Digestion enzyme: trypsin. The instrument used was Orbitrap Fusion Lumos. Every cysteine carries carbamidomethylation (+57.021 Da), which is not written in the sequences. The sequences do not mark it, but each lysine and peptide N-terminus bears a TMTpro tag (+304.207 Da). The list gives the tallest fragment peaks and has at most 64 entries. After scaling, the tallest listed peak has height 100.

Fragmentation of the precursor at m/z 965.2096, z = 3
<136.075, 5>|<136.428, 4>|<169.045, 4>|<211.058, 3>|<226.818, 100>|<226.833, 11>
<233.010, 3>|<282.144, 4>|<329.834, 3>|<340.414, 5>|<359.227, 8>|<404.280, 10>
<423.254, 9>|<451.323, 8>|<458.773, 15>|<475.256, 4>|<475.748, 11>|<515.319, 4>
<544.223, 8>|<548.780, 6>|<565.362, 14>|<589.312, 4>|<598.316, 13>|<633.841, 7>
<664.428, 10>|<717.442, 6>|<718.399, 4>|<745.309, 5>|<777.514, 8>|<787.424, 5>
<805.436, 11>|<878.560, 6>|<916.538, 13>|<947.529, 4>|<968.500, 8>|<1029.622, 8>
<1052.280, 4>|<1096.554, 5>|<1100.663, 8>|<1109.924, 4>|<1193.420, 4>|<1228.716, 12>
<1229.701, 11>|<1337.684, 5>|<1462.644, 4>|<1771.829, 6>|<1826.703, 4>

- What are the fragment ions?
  [(451.323, "y1 +K"), (565.362, "y2 +N"), (664.428, "y3 +V"), (777.514, "y4 +L"), (878.560, "y5 +T"), (404.280, "b1 +V"), (717.442, "b4 +LAE"), (916.538, "b6 +QA"), (1029.622, "b7 +L"), (1100.663, "b8 +A"), (1228.716, "b9 +Q"), (544.223, "int(PTTDE)")]

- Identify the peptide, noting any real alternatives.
  VLAEQALAQPTTDELMTLVNK
Estimated probability: 0.99

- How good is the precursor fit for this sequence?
  Since the calculated m/z is 965.2115, the error works out to -2.0 ppm.

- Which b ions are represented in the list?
  b1, b4, b6, b7, b8 and b9.

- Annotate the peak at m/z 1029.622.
  What appears at m/z 1029.622 is b7, namely the first 7 residues (VLAEQAL), charge 1+.